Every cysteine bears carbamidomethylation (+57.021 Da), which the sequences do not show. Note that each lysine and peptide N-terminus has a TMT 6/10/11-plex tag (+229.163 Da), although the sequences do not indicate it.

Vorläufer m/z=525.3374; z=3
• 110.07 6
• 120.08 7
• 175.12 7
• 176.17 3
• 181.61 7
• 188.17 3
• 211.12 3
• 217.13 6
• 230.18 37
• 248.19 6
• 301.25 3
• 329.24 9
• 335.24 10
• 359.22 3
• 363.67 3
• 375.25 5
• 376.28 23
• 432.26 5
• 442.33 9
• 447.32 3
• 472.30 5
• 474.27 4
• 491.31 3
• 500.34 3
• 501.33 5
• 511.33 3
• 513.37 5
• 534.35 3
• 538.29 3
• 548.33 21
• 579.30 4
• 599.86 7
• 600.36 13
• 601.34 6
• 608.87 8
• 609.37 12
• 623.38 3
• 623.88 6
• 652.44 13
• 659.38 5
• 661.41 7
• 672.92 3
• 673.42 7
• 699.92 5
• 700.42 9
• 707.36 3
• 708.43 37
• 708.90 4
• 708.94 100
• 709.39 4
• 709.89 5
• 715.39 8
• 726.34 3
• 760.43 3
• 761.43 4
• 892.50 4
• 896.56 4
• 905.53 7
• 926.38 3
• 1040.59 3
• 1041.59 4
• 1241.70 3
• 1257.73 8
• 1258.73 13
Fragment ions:
376.28,y1
491.31,y2
548.33,y3
661.41,y4
905.53,y6
623.38,y9++
329.24,b1
442.33,b2
513.37,b3
335.24,b4++
599.86,b9++
652.44,b4-NH3
375.25,b5-NH3++
896.56,b6-NH3
301.25,a1
120.08,immonium F
Candidates:
- VIARPFIGDK (very strong)
Mods: only the fixed ones
Calculated monoisotopic mass: 1572.9757 Da
Error: +9.3 ppm
Intensity explained: 25%
Backbone bonds with an ion: 8 of 9
Organism: Escherichia coli
Observed mass: 1572.990 Da

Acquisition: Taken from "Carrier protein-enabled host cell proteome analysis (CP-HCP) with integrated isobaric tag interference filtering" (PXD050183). Sample from Escherichia coli. The sample: strain: DH5-alpha; material: cell lysate digest; medium: LB broth. The enzyme used for digestion was trypsin. Fragment spectra were generated by HCD and measured on Orbitrap Fusion.